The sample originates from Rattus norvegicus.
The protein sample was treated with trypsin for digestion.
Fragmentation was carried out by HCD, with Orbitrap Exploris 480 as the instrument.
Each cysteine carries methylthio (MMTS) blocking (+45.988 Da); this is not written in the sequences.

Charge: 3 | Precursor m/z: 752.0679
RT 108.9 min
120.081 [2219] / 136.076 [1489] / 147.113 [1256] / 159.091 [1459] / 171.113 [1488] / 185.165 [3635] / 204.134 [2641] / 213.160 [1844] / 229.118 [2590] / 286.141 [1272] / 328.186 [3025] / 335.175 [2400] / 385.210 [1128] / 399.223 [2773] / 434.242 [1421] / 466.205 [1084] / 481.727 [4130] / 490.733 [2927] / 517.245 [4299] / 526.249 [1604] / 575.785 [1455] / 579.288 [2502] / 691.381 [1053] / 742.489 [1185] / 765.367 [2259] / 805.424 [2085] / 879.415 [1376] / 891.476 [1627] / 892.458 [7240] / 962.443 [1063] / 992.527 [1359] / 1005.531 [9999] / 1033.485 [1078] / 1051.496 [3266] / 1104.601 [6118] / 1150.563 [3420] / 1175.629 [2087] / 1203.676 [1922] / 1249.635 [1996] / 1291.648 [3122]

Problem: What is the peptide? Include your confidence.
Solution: DHGGVLWNTAVVISNSGLVMGK
Certainty: 90%
Could also be: none

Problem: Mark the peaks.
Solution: 1005.531 y10 | 892.458 y9 | 1104.601 y11 | 517.245 b10-H2O²⁺ | 481.727 b9-H2O²⁺ | 185.165 VL-CO internal | 1150.563 b11 | 1051.496 b10 | 490.733 b9²⁺ | 204.134 y2 | 579.288 b6 | 335.175 y3 | 765.367 b7 | 805.424 y8 | 1249.635 b12 | 1203.676 y12 | 213.160 VL internal | 526.249 b10²⁺ | 171.113 AV internal | 159.091 imm W | 575.785 b11²⁺ | 434.242 y4 | 879.415 b8 | 147.113 y1 | 466.205 b5 | 1033.485 b10-H2O | 962.443 b9-H2O | 691.381 y7
Apparently also in the isolation window: IDVAVNCAGIAVAIK [z=2] - 229.118 b2 | 328.186 b3 | 399.223 b4 | 891.476 y9 | 1175.629 y12